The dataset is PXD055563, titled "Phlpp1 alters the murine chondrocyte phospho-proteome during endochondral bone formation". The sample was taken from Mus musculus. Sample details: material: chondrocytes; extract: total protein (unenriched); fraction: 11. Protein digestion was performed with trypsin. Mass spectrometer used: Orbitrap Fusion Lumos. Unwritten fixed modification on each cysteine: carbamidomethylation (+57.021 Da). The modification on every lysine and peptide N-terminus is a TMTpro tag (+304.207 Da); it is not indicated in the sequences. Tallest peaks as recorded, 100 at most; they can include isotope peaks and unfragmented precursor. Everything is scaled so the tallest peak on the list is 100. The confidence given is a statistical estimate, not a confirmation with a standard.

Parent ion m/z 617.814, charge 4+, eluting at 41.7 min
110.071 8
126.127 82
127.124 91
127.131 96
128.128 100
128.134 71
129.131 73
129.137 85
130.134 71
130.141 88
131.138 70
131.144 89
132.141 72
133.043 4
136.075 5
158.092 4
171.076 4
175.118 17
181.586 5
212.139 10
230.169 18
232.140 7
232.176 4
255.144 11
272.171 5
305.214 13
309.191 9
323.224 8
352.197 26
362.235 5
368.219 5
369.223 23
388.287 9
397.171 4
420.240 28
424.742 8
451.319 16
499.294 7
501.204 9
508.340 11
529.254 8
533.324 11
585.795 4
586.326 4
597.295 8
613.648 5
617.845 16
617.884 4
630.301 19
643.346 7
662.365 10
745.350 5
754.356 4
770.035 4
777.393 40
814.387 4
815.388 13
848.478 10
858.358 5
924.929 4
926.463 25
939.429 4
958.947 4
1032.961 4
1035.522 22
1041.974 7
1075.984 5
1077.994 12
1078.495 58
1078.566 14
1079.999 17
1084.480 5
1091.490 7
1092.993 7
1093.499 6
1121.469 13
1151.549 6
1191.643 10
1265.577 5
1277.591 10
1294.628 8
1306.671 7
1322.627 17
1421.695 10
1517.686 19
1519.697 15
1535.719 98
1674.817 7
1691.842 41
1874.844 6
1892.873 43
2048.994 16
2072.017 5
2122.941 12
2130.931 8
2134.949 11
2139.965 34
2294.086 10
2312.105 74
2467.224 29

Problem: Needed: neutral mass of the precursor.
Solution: 2467.227 Da, found by subtracting 1.00728 from the m/z and multiplying the difference by 4.

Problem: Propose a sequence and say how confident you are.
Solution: DLEDNRDDKETCPPR
Reliability: 99%
Competing matches: -

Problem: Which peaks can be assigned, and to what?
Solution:
* 128.13 = reporter ion
* 127.13 = reporter ion
* 127.12 = reporter ion
* 131.14 = reporter ion
* 130.14 = reporter ion
* 129.14 = reporter ion
* 126.13 = reporter ion
* 129.13 = reporter ion
* 132.14 = reporter ion
* 128.13 = reporter ion
* 130.13 = reporter ion
* 131.14 = reporter ion
* 1691.84 = y11
* 777.39 = b4
* 420.24 = b1
* 352.20 = y3-NH3
* 369.22 = y3
* 630.30 = y5
* 175.12 = y1
* 2048.99 = y14
* 305.21 = tag ion
* 255.14 = y2-NH3
* 533.32 = b2
* 1421.70 = y9
* 662.37 = b3
* 1277.59 = b8
* 1191.64 = y7
* 501.20 = int. DNRD
* 529.25 = y4
* 1306.67 = y8
* 1674.82 = y11-NH3
* 272.17 = y2
* 613.65 = b10^3
* 158.09 = y1-NH3
* 133.04 = C(cam) immonium

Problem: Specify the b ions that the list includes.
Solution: b1, b2, b3, b4, b8 and b10.

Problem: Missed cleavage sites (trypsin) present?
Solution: After R6 and K9; 2 in total.

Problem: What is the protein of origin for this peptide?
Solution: Histone-lysine N-methyltransferase EZH2 (Ezh2, Q61188), residues 202 to 216; it is shared, with other genes numbering 1.